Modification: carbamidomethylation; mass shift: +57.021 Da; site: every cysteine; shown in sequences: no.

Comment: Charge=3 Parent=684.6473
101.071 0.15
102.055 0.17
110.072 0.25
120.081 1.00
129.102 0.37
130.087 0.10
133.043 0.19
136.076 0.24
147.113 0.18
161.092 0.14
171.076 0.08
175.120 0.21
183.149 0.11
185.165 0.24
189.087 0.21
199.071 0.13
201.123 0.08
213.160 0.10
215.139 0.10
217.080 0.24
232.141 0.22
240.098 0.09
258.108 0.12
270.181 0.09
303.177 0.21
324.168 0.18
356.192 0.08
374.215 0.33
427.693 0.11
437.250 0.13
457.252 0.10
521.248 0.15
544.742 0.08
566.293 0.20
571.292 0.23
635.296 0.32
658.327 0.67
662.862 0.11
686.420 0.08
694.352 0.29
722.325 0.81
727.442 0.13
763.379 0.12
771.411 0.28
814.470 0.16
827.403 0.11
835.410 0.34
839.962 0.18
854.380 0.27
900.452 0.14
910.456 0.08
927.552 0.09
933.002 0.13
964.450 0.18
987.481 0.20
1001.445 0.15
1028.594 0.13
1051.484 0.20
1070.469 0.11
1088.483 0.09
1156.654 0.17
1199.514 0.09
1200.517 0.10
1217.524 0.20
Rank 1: VSHLEQCFSELSNM[Oxidation]AAGR, probability 99%
Monoisotopic mass: 2050.9201 Da
Precursor mass error: +0.0 ppm
Share of listed intensity explained: 73%
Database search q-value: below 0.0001
Taxon: Mus musculus
Observed mass: 2050.920 Da
Assignments:
- immonium Q, 101.071
- immonium E, 102.055
- immonium H, 110.072
- immonium F, 120.081
- immonium C(cam), 133.043
- y1, 175.120
- SE-CO internal, 189.087
- SE-H2O internal, 199.071
- LS internal, 201.123
- SE internal, 217.080
- y2, 232.141
- EQ-H2O internal, 240.098
- EQ internal, 258.108
- y3, 303.177
- b3, 324.168
- y4, 374.215
- b7^2+, 427.693
- b4, 437.250
- y5-CH4SO, 457.252
- y5, 521.248
- b9^2+, 544.742
- b5, 566.293
- y6-CH4SO, 571.292
- y6, 635.296
- y7-CH4SO, 658.327
- b6, 694.352
- y7, 722.325
- y8-CH4SO, 771.411
- y8, 835.410
- b7, 854.380
- y9-CH4SO, 900.452
- y9, 964.450
- y10-CH4SO, 987.481
- b8, 1001.445
- y10, 1051.484
- b9-H2O, 1070.469
- b9, 1088.483
- b10-H2O, 1199.514
- b10-H2O 13C, 1200.517
- b10, 1217.524

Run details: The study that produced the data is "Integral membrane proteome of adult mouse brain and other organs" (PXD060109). Organism of origin: Mus musculus. Conditions of this sample: genotype: wild type; material: heart; extract: integral membrane fraction (carbonate-extracted); time: adult. The digesting enzyme was trypsin.